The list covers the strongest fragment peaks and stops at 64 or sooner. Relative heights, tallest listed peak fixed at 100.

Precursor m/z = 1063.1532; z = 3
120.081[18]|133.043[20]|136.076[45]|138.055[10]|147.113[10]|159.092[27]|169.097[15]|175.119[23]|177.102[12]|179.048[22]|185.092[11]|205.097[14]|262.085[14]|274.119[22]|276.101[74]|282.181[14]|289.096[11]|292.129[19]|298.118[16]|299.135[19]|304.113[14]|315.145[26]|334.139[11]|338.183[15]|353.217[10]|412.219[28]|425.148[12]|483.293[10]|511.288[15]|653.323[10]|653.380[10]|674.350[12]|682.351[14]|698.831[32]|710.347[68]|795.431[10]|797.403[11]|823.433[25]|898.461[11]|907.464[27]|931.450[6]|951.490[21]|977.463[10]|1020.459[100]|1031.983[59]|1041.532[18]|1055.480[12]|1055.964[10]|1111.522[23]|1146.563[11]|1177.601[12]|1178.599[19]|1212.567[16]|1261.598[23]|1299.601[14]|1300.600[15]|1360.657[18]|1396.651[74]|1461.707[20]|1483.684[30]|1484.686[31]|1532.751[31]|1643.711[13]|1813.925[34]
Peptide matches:
  GFSYPSNLVYSTDLC(+57.02)SPSTC(+57.02)QLGSS(+27.99)LYR: 45%
  GFSYPSNLVYSTDLC(+57.02)SPSTC(+57.02)QLGS(+27.99)SLYR: 45%
From protein: Keratin-associated protein 13-2 (KRTAP13-2, Q52LG2)
Location: 27-54
Organism: Homo sapiens
Fragment annotation, assuming the first:
ion	m/z
Imm-F	120.081
Imm-C(cam)	133.043
Imm-Y	136.076
y1	175.119
a2	177.102
b2	205.097
b3-H2O	274.119
b3	292.129
internal-PSN	299.135
internal-STD	304.113
y2	338.183
y7++	412.219
internal-PSNLV	511.288
y5	653.323
internal-PSNLVY	674.350
y12++	698.831
y6	710.347
y7	823.433
y8	951.490
y9	1111.522
y10	1212.567
y11	1299.601
y11 isotope	1300.600
y12	1396.651
y13	1483.684
y13 isotope	1484.686
y14	1643.711

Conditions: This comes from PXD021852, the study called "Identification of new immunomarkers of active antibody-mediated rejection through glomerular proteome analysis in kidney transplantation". Source organism: Homo sapiens. Fifty glomerular sections laser-microdissected from FFPE biopsies; formalin cross-link reversal, short SDS-PAGE, in-gel trypsin digestion; nanoLC C18 50 cm, 55 min gradient, Orbitrap Fusion Lumos positive DDA HCD; Mascot search, label-free XIC quantification. Conditions of this sample: material: laser-microdissected glomeruli from FFPE kidney allograft biopsy. Digestion protease: trypsin. The peptides were measured on Orbitrap Fusion Lumos.